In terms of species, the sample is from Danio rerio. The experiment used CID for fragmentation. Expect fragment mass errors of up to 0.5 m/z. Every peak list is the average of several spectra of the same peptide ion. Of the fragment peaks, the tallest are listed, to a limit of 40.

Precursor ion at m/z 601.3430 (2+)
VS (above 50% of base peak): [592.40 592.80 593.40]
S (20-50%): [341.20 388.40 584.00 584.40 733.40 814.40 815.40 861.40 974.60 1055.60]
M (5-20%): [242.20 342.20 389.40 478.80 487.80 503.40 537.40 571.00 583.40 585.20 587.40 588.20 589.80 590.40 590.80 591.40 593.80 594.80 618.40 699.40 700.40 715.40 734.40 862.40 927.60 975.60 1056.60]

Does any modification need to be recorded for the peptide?
No reportable modification.

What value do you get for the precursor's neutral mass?
1200.671 Da, which is the difference m/z − 1.00728 multiplied by 2.

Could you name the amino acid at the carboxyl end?
The residue is lysine (K).

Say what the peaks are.
b3+ (341.20); y3+ (388.40); y3+ 13C (389.40); y8++ (487.80); y4+ (503.40); b5+ (584.40); precursor-H2O++ (592.80); y5+ (618.40); b6+ (699.40); y6-H2O+ (715.40); y6+ (733.40); y6+ 13C (734.40); b7+ (814.40); b7+ 13C (815.40); y7+ (861.40); y7+ 13C (862.40); b8+ (927.60); y8+ (974.60); y8+ 13C (975.60); b9+ (1055.60); b9+ 13C (1056.60)

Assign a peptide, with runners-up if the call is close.
NLLKDDDIKK (confidence 99%)

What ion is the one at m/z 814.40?
That's b7+ at m/z 814.40, in other words the first 7 residues (NLLKDDD), charge 1+.